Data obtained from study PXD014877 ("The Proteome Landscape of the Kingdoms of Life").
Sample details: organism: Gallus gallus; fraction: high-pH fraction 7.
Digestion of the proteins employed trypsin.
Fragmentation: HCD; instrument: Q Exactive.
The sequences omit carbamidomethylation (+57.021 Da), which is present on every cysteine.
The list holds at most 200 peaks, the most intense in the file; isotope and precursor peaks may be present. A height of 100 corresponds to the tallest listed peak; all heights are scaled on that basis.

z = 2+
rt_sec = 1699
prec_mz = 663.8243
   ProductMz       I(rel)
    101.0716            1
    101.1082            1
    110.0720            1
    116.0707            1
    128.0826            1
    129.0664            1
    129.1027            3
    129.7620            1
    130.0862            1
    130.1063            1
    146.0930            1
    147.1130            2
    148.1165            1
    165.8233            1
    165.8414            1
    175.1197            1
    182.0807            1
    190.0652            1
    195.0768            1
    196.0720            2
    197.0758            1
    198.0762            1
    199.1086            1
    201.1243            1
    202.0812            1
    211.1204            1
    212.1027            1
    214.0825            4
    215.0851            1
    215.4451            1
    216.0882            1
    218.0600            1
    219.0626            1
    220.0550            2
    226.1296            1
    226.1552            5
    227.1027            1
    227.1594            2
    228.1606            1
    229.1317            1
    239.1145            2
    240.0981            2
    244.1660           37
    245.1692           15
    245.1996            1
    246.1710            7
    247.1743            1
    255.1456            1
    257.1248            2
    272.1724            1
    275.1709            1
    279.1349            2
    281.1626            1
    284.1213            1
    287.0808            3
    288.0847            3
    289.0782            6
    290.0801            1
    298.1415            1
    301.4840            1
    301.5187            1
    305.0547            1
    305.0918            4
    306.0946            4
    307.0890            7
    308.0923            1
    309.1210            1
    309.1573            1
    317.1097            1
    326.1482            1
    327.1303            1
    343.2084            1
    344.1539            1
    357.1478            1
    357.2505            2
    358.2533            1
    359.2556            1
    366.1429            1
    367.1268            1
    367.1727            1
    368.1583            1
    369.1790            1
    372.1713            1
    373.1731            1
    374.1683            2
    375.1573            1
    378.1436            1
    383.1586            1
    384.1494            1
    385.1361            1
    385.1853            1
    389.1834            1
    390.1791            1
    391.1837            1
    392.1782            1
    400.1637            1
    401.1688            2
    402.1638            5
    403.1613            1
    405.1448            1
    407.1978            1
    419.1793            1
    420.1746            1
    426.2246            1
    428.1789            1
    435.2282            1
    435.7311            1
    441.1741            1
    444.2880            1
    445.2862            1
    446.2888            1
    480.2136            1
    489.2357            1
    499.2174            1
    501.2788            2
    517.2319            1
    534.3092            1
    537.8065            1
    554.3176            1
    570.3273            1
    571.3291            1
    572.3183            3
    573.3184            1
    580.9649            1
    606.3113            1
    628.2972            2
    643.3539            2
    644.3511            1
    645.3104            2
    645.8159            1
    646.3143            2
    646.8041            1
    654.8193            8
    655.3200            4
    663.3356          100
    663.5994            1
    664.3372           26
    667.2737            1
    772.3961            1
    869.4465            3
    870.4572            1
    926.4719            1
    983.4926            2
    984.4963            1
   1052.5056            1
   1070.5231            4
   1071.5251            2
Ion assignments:
ion	m/z
y1	175.1197
y2	272.1724
y3	343.2084
y5	501.2788
y6	572.3183
y7	643.3539
y8	772.3961
y9	869.4465
y9^2	435.2282
y10	926.4719
y11	983.4926
y12	1070.5231
b2	257.1248
b3	344.1539
y2-NH3	255.1456
y9-H2O^2	426.2246
y12-H2O	1052.5056
b2-H2O	239.1145
b2-NH3	240.0981
b3-H2O	326.1482
b3-NH3	327.1303
b4-NH3	384.1494
b5-NH3	441.1741
b7-NH3	667.2737
a1	101.0716
a2	229.1317
precursor-H2O^2	654.8193
SGG internal	202.0812
GGP internal	212.1027
PEA internal	298.1415
PEAA internal	369.1790
y9^2 M+1	435.7311
y6 M+1	573.3184
precursor-H2O^2 M+1	655.3200
y9 M+1	870.4572
y11 M+1	984.4963
y12 M+1	1071.5251
Top candidate: QQSGGPEAAGTAPR
P(correct): 0.99
Mods: none; Elemental formula: C53H87N19O21; Cleavages seen: 11 of 13; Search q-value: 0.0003; Protein match: FHF complex subunit HOOK interacting protein 1B (FHIP1B, A0A8V0XC00); Residues whose order the peaks leave open: G10-T11